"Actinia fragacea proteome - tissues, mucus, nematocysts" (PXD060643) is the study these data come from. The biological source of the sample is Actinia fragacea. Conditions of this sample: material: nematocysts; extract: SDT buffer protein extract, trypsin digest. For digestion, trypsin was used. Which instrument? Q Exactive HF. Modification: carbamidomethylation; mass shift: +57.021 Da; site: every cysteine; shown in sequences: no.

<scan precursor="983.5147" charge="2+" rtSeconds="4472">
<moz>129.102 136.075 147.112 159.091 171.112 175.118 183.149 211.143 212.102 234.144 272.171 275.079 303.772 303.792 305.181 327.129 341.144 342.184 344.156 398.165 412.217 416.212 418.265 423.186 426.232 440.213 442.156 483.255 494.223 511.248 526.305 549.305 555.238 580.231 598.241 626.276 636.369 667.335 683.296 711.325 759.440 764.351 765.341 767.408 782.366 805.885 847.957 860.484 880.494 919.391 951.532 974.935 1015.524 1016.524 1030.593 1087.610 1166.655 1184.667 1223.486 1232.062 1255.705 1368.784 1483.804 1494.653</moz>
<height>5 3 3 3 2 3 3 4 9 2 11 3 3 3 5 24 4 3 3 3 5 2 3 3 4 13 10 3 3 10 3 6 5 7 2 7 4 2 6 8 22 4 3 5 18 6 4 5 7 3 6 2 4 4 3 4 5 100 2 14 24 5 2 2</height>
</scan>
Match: GVDPNDLAPGGLTPIMIASK (90%)
Chemical formula: C86H144N22O28S
Monoisotopic mass: 1965.0241 Da
Cleavages seen: 14 of 19
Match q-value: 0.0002
From protein: Poly [ADP-ribose] polymerase tankyrase-like (LOC116301320, A0A6P8IH97)
Protein positions: 617-636
Neutral mass: 1965.015 Da
Order taken from the database: G1-D3, P4-N5, G11-L12, P14-I15
Ion assignments: a2 (129.10) | y1 (147.11) | int(GL) (171.11) | int(PI-CO) (183.15) | int(PI) (211.14) | int(PN) (212.10) | y2 (234.14) | y3 (305.18) | int(DPN) (327.13) | int(PIM) (342.18) | y4 (418.27) | int(PGGLT) (426.23) | int(PNDL) (440.21) | int(DPND) (442.16) | int(PNDLA) (511.25) | int(PIMIA) (526.31) | y5 (549.31) | b6-H2O (580.23) | b6 (598.24) | b7 (711.33) | y7 (759.44) | b8-H2O (764.35) | b8-NH3 (765.34) | b8 (782.37) | y17++ (847.96) | y8 (860.48) | y10 (1030.59) | y11 (1087.61) | y12-H2O (1166.66) | y12 (1184.67) | y13 (1255.71) | y14 (1368.78) | y15 (1483.80)